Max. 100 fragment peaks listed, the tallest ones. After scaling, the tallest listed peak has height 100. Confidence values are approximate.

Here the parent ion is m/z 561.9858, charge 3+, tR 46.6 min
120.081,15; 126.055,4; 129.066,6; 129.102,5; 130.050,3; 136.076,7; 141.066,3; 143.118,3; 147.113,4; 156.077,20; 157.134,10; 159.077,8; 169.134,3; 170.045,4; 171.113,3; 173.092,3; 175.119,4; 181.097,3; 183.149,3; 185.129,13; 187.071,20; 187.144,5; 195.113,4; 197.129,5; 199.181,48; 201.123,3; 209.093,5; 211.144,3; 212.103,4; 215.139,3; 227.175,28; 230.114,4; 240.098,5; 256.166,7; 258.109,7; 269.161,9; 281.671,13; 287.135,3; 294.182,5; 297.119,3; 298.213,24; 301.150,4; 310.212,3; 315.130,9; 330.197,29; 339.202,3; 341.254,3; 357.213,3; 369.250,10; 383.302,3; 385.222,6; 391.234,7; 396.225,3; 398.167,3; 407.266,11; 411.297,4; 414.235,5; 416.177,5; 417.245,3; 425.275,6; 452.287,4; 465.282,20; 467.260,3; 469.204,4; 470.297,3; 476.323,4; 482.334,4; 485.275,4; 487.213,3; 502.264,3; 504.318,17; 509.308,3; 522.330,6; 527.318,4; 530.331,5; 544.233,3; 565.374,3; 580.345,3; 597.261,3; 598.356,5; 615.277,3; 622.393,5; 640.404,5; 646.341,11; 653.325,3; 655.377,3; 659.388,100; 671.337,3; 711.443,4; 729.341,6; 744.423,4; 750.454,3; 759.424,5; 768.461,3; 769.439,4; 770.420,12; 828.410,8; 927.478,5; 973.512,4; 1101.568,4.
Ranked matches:
1. IIALATGAGEQPPPVLH (prob. 99%)
Molecular formula: C77H126N20O22; Calculated mass: 1682.9356 Da; Precursor error: +0.0 ppm; Intensity explained: 70%; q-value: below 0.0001; Measured neutral mass: 1682.936 Da; Stretches of unproven order: E10-Q11, P14-V15
Fragment annotation: 156.077 = y1 | 269.161 = y2 | 465.282 = y4 | 281.671 = y5++ | 659.388 = y6 | 330.197 = y6++ | 973.512 = y9 | 1101.568 = y11 | 227.175 = b2 | 298.213 = b3 | 411.297 = b4 | 482.334 = b5 | 640.404 = b7 | 711.443 = b8 | 768.461 = b9 | 770.420 = y7-NH3 | 565.374 = b6-H2O | 622.393 = b7-H2O | 750.454 = b9-H2O | 199.181 = a2 | 383.302 = a4 | 129.066 = int GA | 141.066 = int TG-H2O | 157.134 = int IA-CO | 159.077 = int TG | 169.134 = int PV-CO | 173.092 = int AT | 185.129 = int IA | 187.071 = int GE | 195.113 = int PP | 197.129 = int PV | 212.103 = int ATG-H2O | 230.114 = int ATG | 240.098 = int EQ-H2O | 256.166 = int ALA | 258.109 = int EQ | 287.135 = int TGAG | 294.182 = int PPV | 297.119 = int GEQ-H2O | 301.150 = int ATGA | 310.212 = int PVL | 315.130 = int GEQ | 357.213 = int ALAT | 369.250 = int IALA | 391.234 = int PPPV | 407.266 = int PPVL | 504.318 = int PPPVL

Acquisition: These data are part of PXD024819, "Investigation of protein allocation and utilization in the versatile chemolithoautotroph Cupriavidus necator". This sample is of Cupriavidus necator H16 origin. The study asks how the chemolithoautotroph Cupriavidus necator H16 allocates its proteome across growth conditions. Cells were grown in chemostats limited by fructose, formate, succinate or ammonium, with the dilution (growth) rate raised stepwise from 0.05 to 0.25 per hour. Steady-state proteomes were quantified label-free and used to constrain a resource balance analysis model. Experimental condition: strain: H16 (DSM 428); genome: GCA_000009285.2; material: whole cells; setting: chemostat steady state; medium: minimal medium, ammonium limitation (fructose carbon source); dilution rate: 0.25 per hour. Protease used: trypsin. The instrument in this experiment was Q Exactive HF; ions were fragmented by HCD.